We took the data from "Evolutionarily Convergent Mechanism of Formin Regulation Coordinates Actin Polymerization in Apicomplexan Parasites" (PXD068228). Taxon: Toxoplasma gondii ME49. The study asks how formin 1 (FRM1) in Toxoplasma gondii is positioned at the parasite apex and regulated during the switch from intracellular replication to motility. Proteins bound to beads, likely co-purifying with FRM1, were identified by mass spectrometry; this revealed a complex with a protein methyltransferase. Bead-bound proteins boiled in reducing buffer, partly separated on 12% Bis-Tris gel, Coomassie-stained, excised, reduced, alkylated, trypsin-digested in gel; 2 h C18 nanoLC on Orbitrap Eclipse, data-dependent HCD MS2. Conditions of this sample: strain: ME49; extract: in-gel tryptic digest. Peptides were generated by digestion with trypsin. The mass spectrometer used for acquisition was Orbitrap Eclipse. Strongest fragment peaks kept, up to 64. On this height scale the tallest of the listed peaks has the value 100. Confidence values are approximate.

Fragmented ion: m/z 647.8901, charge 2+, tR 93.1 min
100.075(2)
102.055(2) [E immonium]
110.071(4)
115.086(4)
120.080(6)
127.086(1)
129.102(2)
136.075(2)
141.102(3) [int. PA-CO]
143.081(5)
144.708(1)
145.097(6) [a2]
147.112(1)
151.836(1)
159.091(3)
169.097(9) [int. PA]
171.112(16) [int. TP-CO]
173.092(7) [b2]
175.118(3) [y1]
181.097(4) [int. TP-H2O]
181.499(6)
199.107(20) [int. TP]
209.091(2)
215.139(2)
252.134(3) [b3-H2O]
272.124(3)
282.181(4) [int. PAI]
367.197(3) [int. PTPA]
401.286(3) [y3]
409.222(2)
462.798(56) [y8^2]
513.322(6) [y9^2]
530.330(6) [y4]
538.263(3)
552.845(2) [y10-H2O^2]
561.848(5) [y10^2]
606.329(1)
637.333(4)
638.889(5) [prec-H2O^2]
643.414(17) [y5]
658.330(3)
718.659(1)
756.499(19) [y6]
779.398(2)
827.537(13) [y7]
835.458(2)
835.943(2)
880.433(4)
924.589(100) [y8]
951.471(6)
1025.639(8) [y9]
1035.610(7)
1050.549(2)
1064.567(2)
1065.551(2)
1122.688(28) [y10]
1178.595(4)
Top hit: ATPTPAILEILR [firm]
Molecular formula: C59H103N15O17; Precursor mass error: +0.0 ppm; Matched intensity: 79%; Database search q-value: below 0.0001